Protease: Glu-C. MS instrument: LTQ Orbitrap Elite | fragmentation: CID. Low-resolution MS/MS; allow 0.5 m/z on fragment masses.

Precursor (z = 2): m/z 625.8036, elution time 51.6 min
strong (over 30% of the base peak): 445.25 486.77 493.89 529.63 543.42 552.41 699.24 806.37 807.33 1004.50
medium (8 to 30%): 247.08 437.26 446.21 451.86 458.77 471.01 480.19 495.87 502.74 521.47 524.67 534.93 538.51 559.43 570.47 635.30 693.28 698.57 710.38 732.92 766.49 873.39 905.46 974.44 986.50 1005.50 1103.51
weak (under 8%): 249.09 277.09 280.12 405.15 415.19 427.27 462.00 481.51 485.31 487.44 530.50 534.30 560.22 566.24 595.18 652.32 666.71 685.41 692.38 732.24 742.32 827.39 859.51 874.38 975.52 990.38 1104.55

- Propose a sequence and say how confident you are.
  IYDSRGNPTVE 0.99

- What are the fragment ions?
  247.08: y2, 249.09: a2, 277.09: b2, 427.27: y4-H2O, 445.25: y4, 446.21: y4 M+1, 502.74: b9++, 552.41: b10++, 635.30: b5, 692.38: b6, 806.37: b7, 807.33: b7 M+1, 859.51: y8, 974.44: y9, 975.52: y9 M+1, 986.50: b9-H2O, 1004.50: b9, 1005.50: b9 M+1, 1103.51: b10, 1104.55: b10 M+1

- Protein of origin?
  Enolase 1-1 (eno101, P40370), residues 11 to 21 (other genes whose proteins hold it: 1).

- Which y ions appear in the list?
  y2, y4, y8 and y9.